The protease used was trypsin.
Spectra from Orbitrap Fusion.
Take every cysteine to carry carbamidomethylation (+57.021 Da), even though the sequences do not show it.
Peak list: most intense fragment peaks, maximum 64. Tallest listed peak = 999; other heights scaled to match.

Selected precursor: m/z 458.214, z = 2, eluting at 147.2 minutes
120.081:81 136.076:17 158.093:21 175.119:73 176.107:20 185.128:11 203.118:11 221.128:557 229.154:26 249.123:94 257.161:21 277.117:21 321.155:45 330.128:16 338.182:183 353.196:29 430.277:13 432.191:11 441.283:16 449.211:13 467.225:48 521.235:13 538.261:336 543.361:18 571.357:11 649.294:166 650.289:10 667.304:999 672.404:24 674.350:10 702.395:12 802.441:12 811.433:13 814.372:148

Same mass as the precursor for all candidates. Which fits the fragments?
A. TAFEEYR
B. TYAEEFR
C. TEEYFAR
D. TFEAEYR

Answer: D

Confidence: 0.99
Annotation:
- y(1), 175.119
- y(2), 338.182
- y(3), 467.225
- y(4), 538.261
- y(5), 667.304
- y(6), 814.372
- b(2), 249.123
- y(1)-17, 158.093
- y(2)-17, 321.155
- y(3)-18, 449.211
- y(4)-17, 521.235
- y(5)-18, 649.294
- a(2), 221.128
- int FE, 277.117
- int EAE, 330.128
- Imm-F, 120.081
- Imm-Y, 136.076